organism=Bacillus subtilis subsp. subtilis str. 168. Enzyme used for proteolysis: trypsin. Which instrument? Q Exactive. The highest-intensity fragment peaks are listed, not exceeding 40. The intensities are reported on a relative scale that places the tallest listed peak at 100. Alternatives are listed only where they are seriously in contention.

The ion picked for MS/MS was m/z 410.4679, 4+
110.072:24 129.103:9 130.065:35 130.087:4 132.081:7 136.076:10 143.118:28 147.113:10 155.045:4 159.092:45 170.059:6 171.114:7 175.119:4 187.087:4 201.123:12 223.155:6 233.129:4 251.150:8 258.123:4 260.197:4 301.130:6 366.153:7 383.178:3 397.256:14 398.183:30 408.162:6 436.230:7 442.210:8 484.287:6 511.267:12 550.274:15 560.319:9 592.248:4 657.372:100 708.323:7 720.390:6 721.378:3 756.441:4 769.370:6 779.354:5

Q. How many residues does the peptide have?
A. A total of 14 residues.

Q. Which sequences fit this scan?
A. NGNRPSWAVPYHIK
Probability: 0.99
Close rivals: none close

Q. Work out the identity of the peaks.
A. y5 at 657.372, imm. W at 159.092, b7-NH3++ at 398.183, int AV-CO at 143.118, imm. H at 110.072, y3 at 397.256, int PYHI at 511.267, imm. Y at 136.076, y1 at 147.113, y4 at 560.319, y1-H2O at 129.103, int HI at 251.150, int PSWA at 442.210, int AV at 171.114, int HI-CO at 223.155, int YH at 301.130, y1-NH3 at 130.087, y2 at 260.197, int WA at 258.123, y6 at 756.441, b2-NH3 at 155.045

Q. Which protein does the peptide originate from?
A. Uncharacterized metallophosphoesterase YunD (yunD, O32133), residues 112 to 125.

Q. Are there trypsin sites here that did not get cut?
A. Zero.

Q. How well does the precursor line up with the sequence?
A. Calculation gives m/z 410.4679, hence an error of -0.1 ppm.

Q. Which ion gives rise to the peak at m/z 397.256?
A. m/z: 397.256 | Ion: y3 | Description: the last 3 residues (HIK), charge 1+